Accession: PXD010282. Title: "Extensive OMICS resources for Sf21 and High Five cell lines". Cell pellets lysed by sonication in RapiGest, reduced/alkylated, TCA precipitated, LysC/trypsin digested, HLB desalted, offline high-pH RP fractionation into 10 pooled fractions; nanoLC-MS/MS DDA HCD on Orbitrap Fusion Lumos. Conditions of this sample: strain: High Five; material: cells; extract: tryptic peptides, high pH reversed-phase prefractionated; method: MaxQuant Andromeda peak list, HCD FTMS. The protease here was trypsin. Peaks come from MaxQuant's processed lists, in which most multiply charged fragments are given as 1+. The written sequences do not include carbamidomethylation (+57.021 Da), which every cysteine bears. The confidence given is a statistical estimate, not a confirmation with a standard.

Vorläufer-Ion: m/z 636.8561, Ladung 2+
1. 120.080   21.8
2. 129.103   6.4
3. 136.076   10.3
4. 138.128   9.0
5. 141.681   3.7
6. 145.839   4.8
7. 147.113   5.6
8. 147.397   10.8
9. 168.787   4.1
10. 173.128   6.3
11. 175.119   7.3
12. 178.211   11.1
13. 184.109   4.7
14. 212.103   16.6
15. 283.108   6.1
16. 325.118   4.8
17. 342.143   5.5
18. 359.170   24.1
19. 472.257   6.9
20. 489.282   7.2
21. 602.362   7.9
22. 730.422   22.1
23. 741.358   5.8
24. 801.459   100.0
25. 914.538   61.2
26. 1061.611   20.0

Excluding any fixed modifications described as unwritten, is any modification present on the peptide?
No modification to report.

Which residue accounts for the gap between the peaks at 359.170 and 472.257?
Subtraction gives 113.087, which matches the residue mass of leucine or isoleucine (L/I) (113.084).

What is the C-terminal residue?
Residue: arginine (R).

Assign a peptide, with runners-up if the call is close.
1. NPFLAQITVNR, confident, 99%

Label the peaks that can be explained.
120.08 is immonium F, 175.12 is y_1, 184.11 is a_2, 212.10 is b_2, 342.14 is b_3-NH3, 359.17 is b_3, 472.26 is b_4, 489.28 is y_4, 602.36 is y_5, 730.42 is y_6, 801.46 is y_7, 914.54 is y_8, 1061.61 is y_9

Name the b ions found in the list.
b2, b3 and b4.

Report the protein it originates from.
NADPH--cytochrome P450 reductase (LOC118266656, A0A9R0EID6, Spodoptera frugiperda), residues 293 to 303 (other genes whose proteins hold it: 2).

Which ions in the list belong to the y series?
y1, y4, y5, y6, y7, y8 and y9.